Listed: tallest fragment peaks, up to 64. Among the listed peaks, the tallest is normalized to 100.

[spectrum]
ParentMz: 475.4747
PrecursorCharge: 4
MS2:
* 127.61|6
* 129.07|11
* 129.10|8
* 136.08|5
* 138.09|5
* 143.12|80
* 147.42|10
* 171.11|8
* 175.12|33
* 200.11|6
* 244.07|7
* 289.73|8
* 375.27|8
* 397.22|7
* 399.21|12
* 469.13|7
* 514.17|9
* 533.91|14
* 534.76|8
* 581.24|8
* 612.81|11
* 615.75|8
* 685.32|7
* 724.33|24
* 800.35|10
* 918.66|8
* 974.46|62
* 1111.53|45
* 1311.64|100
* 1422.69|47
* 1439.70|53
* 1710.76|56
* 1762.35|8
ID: GIEC[+57.0215]QSLHGDRDQIDR
How sure: almost certain, 99%
Molecular formula: C75H123N27O29S; Calculated mass: 1897.8701 Da; Mass error: -0.2 ppm; Cleavages seen: 8 of 15; Source protein: RNA helicase (LOC113499171, A0A7E5W479); Location: 524-539; Organism: Trichoplusia ni; Residues the ladder does not order: G1-I2, G9-D15
Marked peaks:
a2	143.12
b2	171.11
y1	175.12
y13+++	533.91
y10++	612.81
y8	974.46
y9	1111.53
y11	1311.64
y12-NH3	1422.69
y12	1439.70
y14-H2O	1710.76

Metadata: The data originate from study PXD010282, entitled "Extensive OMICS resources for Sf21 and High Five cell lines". Species listed for the study: Spodoptera frugiperda and Trichoplusia ni. Sample details: strain: High Five; material: cells; extract: tryptic peptides, high pH reversed-phase prefractionated; method: MaxQuant Andromeda peak list, HCD FTMS. Peptides were produced with trypsin as the protease. Fragment peaks have been charge-reduced to 1+ wherever their charge could be determined.